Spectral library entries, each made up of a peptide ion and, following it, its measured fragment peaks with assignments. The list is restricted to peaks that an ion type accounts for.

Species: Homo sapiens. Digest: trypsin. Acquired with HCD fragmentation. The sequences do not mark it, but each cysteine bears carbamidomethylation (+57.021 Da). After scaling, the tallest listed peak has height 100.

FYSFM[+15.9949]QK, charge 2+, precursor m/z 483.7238
<pre>
* 120.081: 100 (imm F)
* 136.076: 68 (imm Y)
* 283.144: 55 (a2)
* 656.307: 48 (y5)
* 592.309: 32 (y5-CH4SO)
* 819.370: 12 (y6)
* 755.372: 10 (y6-CH4SO)
* 422.207: 10 (y3)
* 569.276: 7 (y4)
* 311.139: 6 (b2)
* 129.102: 6 (y1-H2O)
* 275.171: 6 (y2)
* 258.144: 6 (y2-NH3)
* 147.113: 5 (y1)
* 358.208: 5 (y3-CH4SO)
* 276.102: 4 (int M[+15.9949]Q)
* 505.277: 4 (y4-CH4SO)
* 801.360: 3 (y6-H2O)
* 257.161: 3 (y2-H2O)
* 130.086: 3 (y1-NH3)
* 235.108: 3 (int SF)
* 382.143: 2 (int SFM[+15.9949])
* 207.113: 2 (int SF-CO)
* 639.284: 2 (y5-NH3)
* 638.300: 2 (y5-H2O)
* 510.200: 1 (int SFM[+15.9949]Q)
* 251.103: 1 (int YS)
* 398.170: 1 (b3)
* 380.159: 1 (b3-H2O)
* 295.111: 1 (int FM[+15.9949])
* 101.071: 1 (imm Q)
* 223.107: 1 (int YS-CO)
</pre>
Confidence: high